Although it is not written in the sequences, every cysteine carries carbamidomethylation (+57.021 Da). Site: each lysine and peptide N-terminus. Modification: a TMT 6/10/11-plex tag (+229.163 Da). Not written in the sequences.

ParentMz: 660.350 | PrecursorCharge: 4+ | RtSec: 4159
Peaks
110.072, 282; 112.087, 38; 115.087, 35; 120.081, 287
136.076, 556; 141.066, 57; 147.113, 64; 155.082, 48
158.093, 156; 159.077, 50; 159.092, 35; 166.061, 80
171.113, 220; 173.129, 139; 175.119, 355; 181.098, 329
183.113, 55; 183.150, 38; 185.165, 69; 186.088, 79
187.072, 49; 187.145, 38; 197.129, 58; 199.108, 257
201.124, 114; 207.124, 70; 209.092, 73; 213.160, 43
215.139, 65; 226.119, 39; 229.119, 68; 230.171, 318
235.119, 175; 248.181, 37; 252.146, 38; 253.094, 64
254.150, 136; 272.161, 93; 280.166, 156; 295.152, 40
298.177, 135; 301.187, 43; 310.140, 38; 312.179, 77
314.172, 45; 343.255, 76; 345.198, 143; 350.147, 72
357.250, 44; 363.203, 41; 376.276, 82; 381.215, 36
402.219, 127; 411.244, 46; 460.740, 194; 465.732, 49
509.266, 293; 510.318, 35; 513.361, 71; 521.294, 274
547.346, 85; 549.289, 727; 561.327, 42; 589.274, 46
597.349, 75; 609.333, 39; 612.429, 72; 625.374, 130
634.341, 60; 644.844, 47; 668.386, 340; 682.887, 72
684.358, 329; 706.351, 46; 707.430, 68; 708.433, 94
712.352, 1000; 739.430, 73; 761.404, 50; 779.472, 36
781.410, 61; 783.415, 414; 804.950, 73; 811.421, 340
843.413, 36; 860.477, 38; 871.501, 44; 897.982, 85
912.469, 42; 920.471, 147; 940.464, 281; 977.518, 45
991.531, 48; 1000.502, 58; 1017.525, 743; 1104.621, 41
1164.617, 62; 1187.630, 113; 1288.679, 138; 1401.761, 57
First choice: DGFYVEPTVITGLPHDASVVHR
Probability: 99%
Modified residues: only the fixed ones | Calculated mass: 2637.3754 Da | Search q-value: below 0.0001 | Protein match: aldehyde dehydrogenase (NAD(+)) (Aldh7A1, Q8SXQ1) | Organism: Drosophila melanogaster | Order taken from the database: P7-V9, G12-L13
Identified fragments:
175.12 → y1 +R
312.18 → y2 +H
411.24 → y3 +V
510.32 → y4 +V
597.35 → y5 +S
668.39 → y6 +A
783.42 → y7 +D
920.47 → y8 +H
460.74 → y8^2
1017.53 → y9 +P
509.27 → y9^2
1187.63 → y11 +GL
1288.68 → y12 +T
644.84 → y12^2
1401.76 → y13 +I
345.20 → b1 +D
402.22 → b2 +G
549.29 → b3 +F
712.35 → b4 +Y
811.42 → b5 +V
940.46 → b6 +E
158.09 → y1-NH3
295.15 → y2-NH3
1000.50 → y9-NH3
521.29 → a3
684.36 → a4
912.47 → a6
141.07 → int. TG-H2O
159.08 → int. TG
171.11 → int. GL
173.13 → int. TV-CO
181.10 → int. PT-H2O
183.11 → int. TV-H2O
185.17 → int. VI-CO
187.07 → int. DA
187.15 → int. IT-CO
197.13 → int. IT-H2O
199.11 → int. PT
201.12 → int. TV
207.12 → int. PH-CO
213.16 → int. VI
215.14 → int. IT
229.12 → int. VE
235.12 → int. PH
253.09 → int. HD
254.15 → int. ITG-H2O
272.16 → int. ITG
280.17 → int. PTV-H2O
298.18 → int. PTV
350.15 → int. PHD
110.07 → immonium H
112.09 → immonium R-NH3
120.08 → immonium F
136.08 → immonium Y
230.17 → tag ion

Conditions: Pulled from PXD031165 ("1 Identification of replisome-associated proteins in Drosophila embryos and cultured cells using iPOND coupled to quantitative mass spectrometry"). The biological source of the sample is Drosophila melanogaster. Sample conditions: extract: iPOND streptavidin pull-down of EdU-labelled nascent chromatin; multiplexed conditions: EdU pulse and thymidine chase replicates. Digestion enzyme: trypsin. Fragmentation by HCD.